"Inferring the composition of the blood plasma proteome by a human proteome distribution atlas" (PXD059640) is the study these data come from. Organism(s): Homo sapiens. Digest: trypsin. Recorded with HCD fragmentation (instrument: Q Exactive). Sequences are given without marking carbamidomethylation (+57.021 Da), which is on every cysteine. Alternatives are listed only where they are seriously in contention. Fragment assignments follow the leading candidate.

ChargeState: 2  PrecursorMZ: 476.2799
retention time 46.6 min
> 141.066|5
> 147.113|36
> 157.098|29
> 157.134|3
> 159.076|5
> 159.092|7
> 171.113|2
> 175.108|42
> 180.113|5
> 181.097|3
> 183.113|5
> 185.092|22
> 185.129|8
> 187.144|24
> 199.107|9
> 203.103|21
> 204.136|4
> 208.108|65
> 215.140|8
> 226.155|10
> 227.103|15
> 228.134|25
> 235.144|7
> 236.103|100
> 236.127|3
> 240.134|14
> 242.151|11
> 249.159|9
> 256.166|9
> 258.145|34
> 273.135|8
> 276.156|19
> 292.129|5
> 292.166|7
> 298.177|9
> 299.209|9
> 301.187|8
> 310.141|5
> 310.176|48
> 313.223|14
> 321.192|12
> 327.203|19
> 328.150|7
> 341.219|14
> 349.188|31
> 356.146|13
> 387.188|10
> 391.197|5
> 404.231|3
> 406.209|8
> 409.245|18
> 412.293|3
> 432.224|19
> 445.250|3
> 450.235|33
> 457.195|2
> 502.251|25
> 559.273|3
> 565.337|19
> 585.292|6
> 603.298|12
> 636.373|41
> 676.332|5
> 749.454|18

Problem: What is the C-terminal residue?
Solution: Lysine (K)

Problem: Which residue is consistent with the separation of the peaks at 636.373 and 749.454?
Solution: A residue mass of 113.084, that of leucine or isoleucine (L/I), matches the observed gap of 113.081.

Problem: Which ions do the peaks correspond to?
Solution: {"y1": 147.113, "y2": 310.176, "y3": 409.245, "y5": 565.337, "y6": 636.373, "y7": 749.454, "b2": 203.103, "y2-18": 292.166, "b2-18": 185.092, "b3-18": 298.177, "a2": 175.108, "internal AGV": 228.134, "internal IAG": 242.151, "internal GVV": 256.166, "internal AGVV": 327.203, "internal IAGV": 341.219}

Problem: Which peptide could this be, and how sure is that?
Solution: TTIAGVVYK
Reliability: 99%

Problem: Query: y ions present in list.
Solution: y1, y2, y3, y5, y6 and y7.

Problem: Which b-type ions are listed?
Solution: b2.

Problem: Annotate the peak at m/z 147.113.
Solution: The ion y1 accounts for m/z 147.113: the last residue (K), charge 1+.

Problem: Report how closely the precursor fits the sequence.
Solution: The calculated m/z equals 476.2791; accordingly, the error equals +1.6 ppm.